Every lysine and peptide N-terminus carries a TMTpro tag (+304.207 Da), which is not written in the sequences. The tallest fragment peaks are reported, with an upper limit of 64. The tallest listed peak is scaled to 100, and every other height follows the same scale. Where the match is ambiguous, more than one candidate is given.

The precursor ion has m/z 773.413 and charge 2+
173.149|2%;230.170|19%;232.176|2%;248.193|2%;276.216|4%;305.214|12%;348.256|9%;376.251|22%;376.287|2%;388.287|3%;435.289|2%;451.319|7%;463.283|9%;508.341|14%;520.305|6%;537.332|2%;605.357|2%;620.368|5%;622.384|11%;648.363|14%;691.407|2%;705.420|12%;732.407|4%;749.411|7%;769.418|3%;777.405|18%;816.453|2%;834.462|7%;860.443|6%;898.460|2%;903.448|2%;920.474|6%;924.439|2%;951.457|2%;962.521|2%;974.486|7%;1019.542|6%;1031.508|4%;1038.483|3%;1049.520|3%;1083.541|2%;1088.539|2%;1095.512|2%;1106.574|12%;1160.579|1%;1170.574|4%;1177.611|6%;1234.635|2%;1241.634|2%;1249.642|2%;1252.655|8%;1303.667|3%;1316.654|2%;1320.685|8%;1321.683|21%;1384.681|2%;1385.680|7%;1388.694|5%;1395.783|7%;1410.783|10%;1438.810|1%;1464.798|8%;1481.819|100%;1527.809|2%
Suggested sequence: ASGQEM[+15.9949]NGK, probability 0.99
Molecular formula: C51[13C]14H110N14[15N]4O22S; Calculated monoisotopic mass: 1544.8114 Da; Intensity explained: 45%; Backbone bonds with an ion: 8 of 8; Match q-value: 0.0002; Protein: Tubulin polymerization-promoting protein family member 3 (Tppp3, Q9CRB6); Measured neutral mass: 1544.811 Da
Fragment annotation: 305.214 (tag ion); 348.256 (a1); 376.251 (b1); 435.289 (a2); 451.319 (y1); 463.283 (b2); 508.341 (y2); 520.305 (b3); 605.357 (y3-NH3); 620.368 (a4); 622.384 (y3); 648.363 (b4); 705.420 (y4-CH4SO); 749.411 (a5); 769.418 (y4); 777.405 (b5); 834.462 (y5-CH4SO); 860.443 (b6-CH4SO); 898.460 (y5); 924.439 (b6); 962.521 (y6-CH4SO); 974.486 (b7-CH4SO); 1019.542 (y7-CH4SO); 1031.508 (b8-CH4SO); 1038.483 (b7); 1083.541 (y7); 1095.512 (b8); 1106.574 (y8-CH4SO); 1170.574 (y8)

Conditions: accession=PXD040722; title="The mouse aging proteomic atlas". Taxon: Mus musculus. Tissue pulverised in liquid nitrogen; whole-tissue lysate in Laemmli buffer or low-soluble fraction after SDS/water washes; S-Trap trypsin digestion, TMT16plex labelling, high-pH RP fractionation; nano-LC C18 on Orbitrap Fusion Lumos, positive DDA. Conditions of this sample: strain: C57BL/6J; genotype: wild type; mixed in run: ages 6, 15, 24 and 30 months. Protease used: trypsin. Instrument used: Orbitrap Fusion Lumos.